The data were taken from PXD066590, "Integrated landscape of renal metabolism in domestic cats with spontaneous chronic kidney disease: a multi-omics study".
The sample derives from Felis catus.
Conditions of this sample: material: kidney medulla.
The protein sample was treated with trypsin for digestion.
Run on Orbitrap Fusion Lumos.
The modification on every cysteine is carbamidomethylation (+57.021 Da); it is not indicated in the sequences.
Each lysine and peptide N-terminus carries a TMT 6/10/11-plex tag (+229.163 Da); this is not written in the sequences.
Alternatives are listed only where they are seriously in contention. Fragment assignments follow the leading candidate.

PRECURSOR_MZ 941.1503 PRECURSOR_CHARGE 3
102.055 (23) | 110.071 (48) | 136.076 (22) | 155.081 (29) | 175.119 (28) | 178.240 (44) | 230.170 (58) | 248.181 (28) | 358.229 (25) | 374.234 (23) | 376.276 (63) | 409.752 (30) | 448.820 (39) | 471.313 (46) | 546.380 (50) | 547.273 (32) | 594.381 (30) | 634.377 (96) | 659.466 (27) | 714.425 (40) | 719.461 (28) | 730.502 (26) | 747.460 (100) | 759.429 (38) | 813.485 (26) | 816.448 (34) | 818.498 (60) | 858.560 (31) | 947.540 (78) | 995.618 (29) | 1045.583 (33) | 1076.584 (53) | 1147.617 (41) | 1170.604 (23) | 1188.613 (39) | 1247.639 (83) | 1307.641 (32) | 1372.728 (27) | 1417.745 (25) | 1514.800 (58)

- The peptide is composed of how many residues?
  24 residues long.

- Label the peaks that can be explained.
  175.119: y(1)
714.425: y(6)
1045.583: y(9)
1247.639: y(11)
1417.745: y(13)
1514.800: y(14)
358.229: b(2)
471.313: b(3)
634.377: b(4)
747.460: b(5)
818.498: b(6)
947.540: b(7)
1076.584: b(8)
1147.617: b(9)
1307.641: b(10)
719.461: a(5)
155.081: internal PG
102.055: E immonium
136.076: Y immonium
230.170: whole tag

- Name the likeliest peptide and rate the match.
  GAIYLAEEACPGISDTMVAQLVQR (prob. 0.99)
Probably co-isolated: MGEIVGLDGSIAVTLAAHQAIGLK [z=3] - y(1) 376.276, y(3) 546.380, b(3) 547.273, y(4) 659.466, y(5) 730.502, b(5) 759.429, b(6) 816.448, y(6) 858.560, y(7) 995.618, b(10) 1188.613, b(12) 1372.728